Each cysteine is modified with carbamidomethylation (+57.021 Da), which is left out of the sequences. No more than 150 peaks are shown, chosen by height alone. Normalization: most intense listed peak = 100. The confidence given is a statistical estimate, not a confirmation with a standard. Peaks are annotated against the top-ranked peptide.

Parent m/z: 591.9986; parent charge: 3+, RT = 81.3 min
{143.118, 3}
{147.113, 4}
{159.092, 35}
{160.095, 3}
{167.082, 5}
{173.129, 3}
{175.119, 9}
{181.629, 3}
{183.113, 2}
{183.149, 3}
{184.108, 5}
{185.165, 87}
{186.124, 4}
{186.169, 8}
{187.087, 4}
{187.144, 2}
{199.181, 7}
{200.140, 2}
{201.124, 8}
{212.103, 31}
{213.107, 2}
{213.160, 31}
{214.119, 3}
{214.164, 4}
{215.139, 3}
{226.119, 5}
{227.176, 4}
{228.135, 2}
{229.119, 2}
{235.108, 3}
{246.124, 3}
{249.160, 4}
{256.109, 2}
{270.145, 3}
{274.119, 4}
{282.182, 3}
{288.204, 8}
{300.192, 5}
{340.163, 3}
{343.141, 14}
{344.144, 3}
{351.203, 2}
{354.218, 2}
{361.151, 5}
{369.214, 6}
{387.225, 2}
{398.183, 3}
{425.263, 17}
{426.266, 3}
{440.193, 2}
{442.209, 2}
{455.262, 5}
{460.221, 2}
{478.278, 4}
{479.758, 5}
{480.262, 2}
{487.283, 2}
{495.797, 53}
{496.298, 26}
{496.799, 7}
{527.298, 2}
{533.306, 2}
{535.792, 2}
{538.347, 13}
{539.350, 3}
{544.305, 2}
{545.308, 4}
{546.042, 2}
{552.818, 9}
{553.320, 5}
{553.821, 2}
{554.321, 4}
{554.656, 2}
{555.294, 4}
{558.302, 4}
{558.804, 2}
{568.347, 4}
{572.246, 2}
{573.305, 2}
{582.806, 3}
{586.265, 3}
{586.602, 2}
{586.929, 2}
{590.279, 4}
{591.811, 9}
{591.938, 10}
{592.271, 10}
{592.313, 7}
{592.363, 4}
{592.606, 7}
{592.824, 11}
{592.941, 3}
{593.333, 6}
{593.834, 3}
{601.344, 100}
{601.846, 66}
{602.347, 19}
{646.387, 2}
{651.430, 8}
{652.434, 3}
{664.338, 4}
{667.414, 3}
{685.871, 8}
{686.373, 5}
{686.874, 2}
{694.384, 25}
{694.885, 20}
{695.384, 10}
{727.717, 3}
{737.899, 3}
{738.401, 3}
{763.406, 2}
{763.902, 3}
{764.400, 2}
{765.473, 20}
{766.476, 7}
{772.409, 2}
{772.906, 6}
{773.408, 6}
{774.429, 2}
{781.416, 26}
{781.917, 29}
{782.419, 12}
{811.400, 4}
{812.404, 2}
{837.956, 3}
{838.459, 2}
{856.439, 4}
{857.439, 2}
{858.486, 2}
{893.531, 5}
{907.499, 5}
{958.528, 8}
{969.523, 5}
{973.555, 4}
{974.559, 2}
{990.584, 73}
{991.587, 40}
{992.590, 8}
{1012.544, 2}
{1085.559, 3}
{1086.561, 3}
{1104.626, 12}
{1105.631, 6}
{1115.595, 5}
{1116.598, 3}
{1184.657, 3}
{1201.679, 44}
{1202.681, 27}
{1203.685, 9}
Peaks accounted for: 175.12: y1+ +R | 288.20: y2+ +I | 425.26: y3+ +H | 538.35: y4+ +L | 651.43: y5+ +L | 765.47: y6+ +N | 893.53: y7+ +Q | 990.58: y8+ +P | 495.80: y8++ | 1104.63: y9+ +N | 552.82: y9++ | 1201.68: y10+ +P | 601.34: y10++ | 694.38: y11++ +W | 737.90: y12++ +S | 781.42: y13++ +S | 837.96: y14++ +I | 213.16: b2+ +VI | 300.19: b3+ +S | 387.23: b4+ +S | 573.31: b5+ +W | 973.56: y8-NH3+ | 487.28: y8-NH3++ | 544.31: y9-NH3++ | 1184.66: y10-NH3+ | 685.87: y11-NH3++ | 772.41: y13-H2O++ | 772.91: y13-NH3++ | 282.18: b3-H2O+ | 369.21: b4-H2O+ | 555.29: b5-H2O+ | 185.17: a2+ | 545.31: a5+ | 173.13: int IS-CO | 183.11: int IS-H2O | 184.11: int PN-CO | 199.18: int LL-CO | 200.14: int NL-CO | 201.12: int IS | 212.10: int PN | 226.12: int PQ | 227.18: int LL | 228.14: int NL | 246.12: int SW-CO | 256.11: int SW-H2O | 274.12: int SW | 340.16: int NPQ | 343.14: int SSW-H2O | 361.15: int SSW | 398.18: int WPN | 478.28: int NLLH | 664.34: int PNPQNL | 159.09: imm. W | 160.10: imm. W 13C | 186.17: a2+ 13C | 213.11: int PN 13C | 214.16: b2+ 13C | 344.14: int SSW-H2O 13C | 426.27: y3+ 13C | 496.30: y8++ 13C | 496.80: y8++ 13C2 | 539.35: y4+ 13C | 553.32: y9++ 13C | 553.82: y9++ 13C2 | 601.85: y10++ 13C | 602.35: y10++ 13C2 | 652.43: y5+ 13C | 686.37: y11-NH3++ 13C | 686.87: y11-NH3++ 13C2 | 694.89: y11++ 13C | 695.38: y11++ 13C2 | 738.40: y12++ 13C | 766.48: y6+ 13C | 773.41: y13-NH3++ 13C | 781.92: y13++ 13C | 782.42: y13++ 13C2 | 838.46: y14++ 13C | 974.56: y8-NH3+ 13C | 991.59: y8+ 13C | 992.59: y8+ 13C2 | 1105.63: y9+ 13C | 1202.68: y10+ 13C | 1203.69: y10+ 13C2
Candidate peptides:
1. VISSWPNPQNLLHIR (99%)
Chemical formula: C81H128N24O21; Error: +3.0 ppm; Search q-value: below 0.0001; Source protein: Glycosylated lysosomal membrane protein (Glmp, G3HG87); Neutral mass: 1772.974 Da

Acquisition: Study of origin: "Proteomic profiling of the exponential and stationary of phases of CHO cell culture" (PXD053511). The sample was sourced from Cricetulus griseus. Experimental condition: strain: CHO-K1GS (non-antibody producing); material: cell pellet; medium: CD FortiCHO with 4 mM L-glutamine; treatment: cycloheximide before harvest; dose: 100 µg/ml for 5 min; time: 96 h (exponential phase). The protein sample was treated with trypsin for digestion. Setup: Orbitrap Eclipse, HCD.